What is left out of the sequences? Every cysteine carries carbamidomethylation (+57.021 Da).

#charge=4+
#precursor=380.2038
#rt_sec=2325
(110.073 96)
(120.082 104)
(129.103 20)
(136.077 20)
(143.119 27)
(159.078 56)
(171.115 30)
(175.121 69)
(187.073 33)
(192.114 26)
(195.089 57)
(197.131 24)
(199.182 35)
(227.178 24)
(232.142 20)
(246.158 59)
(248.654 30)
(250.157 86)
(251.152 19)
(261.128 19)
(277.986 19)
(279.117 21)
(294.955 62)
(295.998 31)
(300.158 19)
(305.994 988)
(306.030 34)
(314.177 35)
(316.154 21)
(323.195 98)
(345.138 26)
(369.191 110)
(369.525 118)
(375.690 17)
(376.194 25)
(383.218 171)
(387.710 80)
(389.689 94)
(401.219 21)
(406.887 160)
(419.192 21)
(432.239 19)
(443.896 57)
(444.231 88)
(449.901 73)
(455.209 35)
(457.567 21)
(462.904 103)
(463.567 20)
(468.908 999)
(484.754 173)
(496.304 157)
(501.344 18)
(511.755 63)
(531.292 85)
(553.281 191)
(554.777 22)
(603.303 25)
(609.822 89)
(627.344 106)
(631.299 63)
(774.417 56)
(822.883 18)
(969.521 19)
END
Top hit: LGELHGHFMLHAR
Confidence: confident
Mods: none
Precursor error: +9.2 ppm
From protein: Zinc finger protein 428 (ZNF428, Q96B54)
Residues: 173-185
Organism: Homo sapiens
Precursor neutral mass: 1516.786 Da
Stretches of unproven order: G6-H7
Annotation: 110.073 immonium H, 120.082 immonium F, 143.119 a(2), 159.078 internal-GE-CO, 171.115 b(2), 175.121 y(1), 187.073 internal-GE, 192.114 y(3)²⁺, 195.089 internal-HG, 246.158 y(2), 248.654 y(4)²⁺, 251.152 internal-LH, 279.117 internal-FM, 300.158 b(3), 314.177 y(5)²⁺, 369.191 y(9)³⁺, 369.525 y(9)³⁺ M+1, 383.218 y(3), 387.710 y(6)²⁺, 406.887 y(10)³⁺, 449.901 y(11)³⁺, 468.908 y(12)³⁺, 484.754 y(8)²⁺, 496.304 y(4), 511.755 b(9)²⁺, 553.281 y(9)²⁺, 609.822 y(10)²⁺, 627.344 y(5), 774.417 y(6)

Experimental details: The biological material was derived from Homo sapiens. Ion dissociation was performed by HCD.